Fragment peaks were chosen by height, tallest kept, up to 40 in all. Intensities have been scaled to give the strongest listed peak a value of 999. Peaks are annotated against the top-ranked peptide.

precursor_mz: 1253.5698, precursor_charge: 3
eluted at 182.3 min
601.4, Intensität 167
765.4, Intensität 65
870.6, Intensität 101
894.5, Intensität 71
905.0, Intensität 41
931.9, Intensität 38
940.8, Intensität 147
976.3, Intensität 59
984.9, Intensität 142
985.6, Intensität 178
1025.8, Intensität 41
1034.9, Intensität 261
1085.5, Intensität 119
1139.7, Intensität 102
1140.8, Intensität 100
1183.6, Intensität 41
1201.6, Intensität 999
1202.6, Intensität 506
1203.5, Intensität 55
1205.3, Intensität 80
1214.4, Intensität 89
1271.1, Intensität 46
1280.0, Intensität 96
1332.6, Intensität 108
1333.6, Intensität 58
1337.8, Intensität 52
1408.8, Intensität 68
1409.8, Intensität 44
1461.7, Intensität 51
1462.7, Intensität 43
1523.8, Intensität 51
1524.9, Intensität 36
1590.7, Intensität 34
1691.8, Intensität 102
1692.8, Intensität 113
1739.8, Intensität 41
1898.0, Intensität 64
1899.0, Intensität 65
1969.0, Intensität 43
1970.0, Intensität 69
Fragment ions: 765.4 is y7, 894.5 is y8, 1201.6 is y11, 601.4 is y11^2+, 1332.6 is y12, 1461.7 is y13, 1590.7 is y14, 1691.8 is y15, 1139.7 is b9, 1337.8 is b11, 1408.8 is b12, 1523.8 is b13, 1739.8 is b15, 870.6 is b15^2+, 1898.0 is b17, 1969.0 is b18, 984.9 is b18^2+, 1034.9 is b19^2+, 1085.5 is b20^2+, 1214.4 is b22^2+, 1280.0 is b23^2+, 1183.6 is y11-18, 940.8 is b17-18^2+, 1025.8 is b19-18^2+, 1205.3 is b22-18^2+, 1202.6 is y11 M+1, 1333.6 is y12 M+1, 1409.8 is b12 M+1, 1462.7 is y13 M+1, 1524.9 is b13 M+1, 1692.8 is y15 M+1, 1899.0 is b17 M+1
Peptide: [TMT6plex]-LGLGIDEDD[Dehydrated]PTADDTSAAVTEEMPPLEGDDDTSR [10%]; else [TMT6plex]-LGLGID[Dehydrated]EDDPTADDTSAAVTEEMPPLEGDDDTSR [10%]; else [TMT6plex]-LGLGIDED[Dehydrated]DPTADDTSAAVTEEMPPLEGDDDTSR [10%]
Too few site-determining ions to place the modification firmly.
Neutral mass: 3757.688 Da

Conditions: The sample originates from Homo sapiens. Recorded for this sample: run type: fraction series; strain: Jurkat; material: cells; health: T-cell acute lymphoblastic leukemia cell line; time: 4 hours; tmt channels: vehicle (DMSO) x3, ALV1 1 µM, ALV2 1 µM; fraction: 11. The proteins were cleaved with trypsin. Instrument = Orbitrap Fusion Lumos; fragmentation = CID. Expect fragment mass errors of up to 0.5 m/z.